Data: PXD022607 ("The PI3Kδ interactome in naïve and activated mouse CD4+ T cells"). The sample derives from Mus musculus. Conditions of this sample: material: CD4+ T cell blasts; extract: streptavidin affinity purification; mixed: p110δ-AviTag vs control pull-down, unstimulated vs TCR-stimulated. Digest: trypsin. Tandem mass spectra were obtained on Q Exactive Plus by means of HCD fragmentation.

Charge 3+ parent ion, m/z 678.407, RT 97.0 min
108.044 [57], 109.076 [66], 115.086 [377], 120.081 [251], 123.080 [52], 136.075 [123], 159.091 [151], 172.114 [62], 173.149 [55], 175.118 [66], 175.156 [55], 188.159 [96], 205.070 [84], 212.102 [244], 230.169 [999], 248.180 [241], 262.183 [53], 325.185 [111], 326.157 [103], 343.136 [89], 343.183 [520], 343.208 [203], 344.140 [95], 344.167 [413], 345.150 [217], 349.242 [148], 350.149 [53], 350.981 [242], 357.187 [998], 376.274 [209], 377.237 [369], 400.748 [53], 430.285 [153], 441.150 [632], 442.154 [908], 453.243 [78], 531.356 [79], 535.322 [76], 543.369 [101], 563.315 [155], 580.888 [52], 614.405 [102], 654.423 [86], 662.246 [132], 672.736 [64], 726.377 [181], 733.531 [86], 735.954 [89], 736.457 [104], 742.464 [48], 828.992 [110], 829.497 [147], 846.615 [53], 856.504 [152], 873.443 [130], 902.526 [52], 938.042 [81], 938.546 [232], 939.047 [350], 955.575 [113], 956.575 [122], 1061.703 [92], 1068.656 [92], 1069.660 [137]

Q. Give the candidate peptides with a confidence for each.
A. (tmt)-FWYFVSQLK(tmt)K(tmt) (0.99)

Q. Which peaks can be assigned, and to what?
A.
376.27 → y1
733.53 → y2
846.62 → y3
1061.70 → y5
531.36 → y5 2+
580.89 → y6 2+
654.42 → y7 2+
735.95 → y8 2+
828.99 → y9 2+
377.24 → b1
563.32 → b2
726.38 → b3
873.44 → b4
349.24 → a1
535.32 → a2
672.74 → prec-NH3 3+
120.08 → imm. F
136.08 → imm. Y
159.09 → imm. W
230.17 → whole tag
736.46 → y8 2+ isotope
829.50 → y9 2+ isotope

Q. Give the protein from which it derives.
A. Large ribosomal subunit protein eL20 (Rpl18a, P62717), residues 44 to 53.

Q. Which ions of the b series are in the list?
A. b1, b2, b3 and b4.

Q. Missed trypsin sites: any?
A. The number of missed sites is 1: after K9.

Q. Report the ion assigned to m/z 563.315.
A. The identity of the m/z 563.315 peak is b2: the first 2 residues (FW), charge 1+.